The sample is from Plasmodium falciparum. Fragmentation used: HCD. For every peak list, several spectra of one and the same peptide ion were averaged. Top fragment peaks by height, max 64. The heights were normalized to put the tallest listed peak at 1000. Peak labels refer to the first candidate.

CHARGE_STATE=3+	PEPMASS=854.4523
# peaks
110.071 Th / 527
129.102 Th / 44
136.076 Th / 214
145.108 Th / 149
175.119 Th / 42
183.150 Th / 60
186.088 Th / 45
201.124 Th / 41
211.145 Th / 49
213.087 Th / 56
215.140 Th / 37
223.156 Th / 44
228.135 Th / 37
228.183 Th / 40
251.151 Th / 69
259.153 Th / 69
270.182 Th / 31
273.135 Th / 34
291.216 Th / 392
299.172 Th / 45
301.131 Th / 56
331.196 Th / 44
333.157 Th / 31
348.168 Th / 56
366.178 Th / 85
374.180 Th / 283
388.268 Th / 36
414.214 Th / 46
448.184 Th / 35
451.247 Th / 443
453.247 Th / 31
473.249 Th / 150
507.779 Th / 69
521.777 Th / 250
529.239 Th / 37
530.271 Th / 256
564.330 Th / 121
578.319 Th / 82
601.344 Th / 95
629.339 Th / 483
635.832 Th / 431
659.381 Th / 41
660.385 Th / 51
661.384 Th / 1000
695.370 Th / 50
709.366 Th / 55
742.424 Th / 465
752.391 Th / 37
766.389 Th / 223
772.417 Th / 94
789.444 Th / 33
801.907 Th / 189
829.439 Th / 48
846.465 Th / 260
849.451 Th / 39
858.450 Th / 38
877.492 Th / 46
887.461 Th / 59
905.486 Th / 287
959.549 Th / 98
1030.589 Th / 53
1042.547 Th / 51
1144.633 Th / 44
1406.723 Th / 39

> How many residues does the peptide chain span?
It contains 20 residues.

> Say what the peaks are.
110.071 immonium H
136.076 immonium Y
145.108 whole tag
183.150 int(PL-CO)
186.088 int(NA)
211.145 int(PL)
223.156 int(HL-CO)
251.151 int(HL)
259.153 b1
270.182 int(GVL)
273.135 int(YH-CO)
291.216 y1
299.172 int(NAL)
301.131 int(YH)
331.196 y4^2
333.157 int(FNA)
366.178 int(HLD)
374.180 b2
414.214 int(LYH)
448.184 int(DFNA)
451.247 y2
473.249 b3
521.777 b8^2
529.239 int(YHLD)
530.271 b4
564.330 y3
578.319 b9^2
601.344 a5
629.339 b5
635.832 b10^2
661.384 y4
709.366 b11^2
742.424 b6
766.389 b12^2
772.417 y5-NH3
789.444 y5
801.907 b13^2
829.439 y6-NH3
846.465 y6
849.451 b14-H2O^2
858.450 b14^2
877.492 a7
905.486 b7
959.549 y7
1030.589 y8
1042.547 b8
1144.633 y9
1406.723 y11

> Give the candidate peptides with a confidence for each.
(itraq4)-NDVGVLYHLDFNALGQPLC(cam)K(itraq4)
Certainty: firm, 99%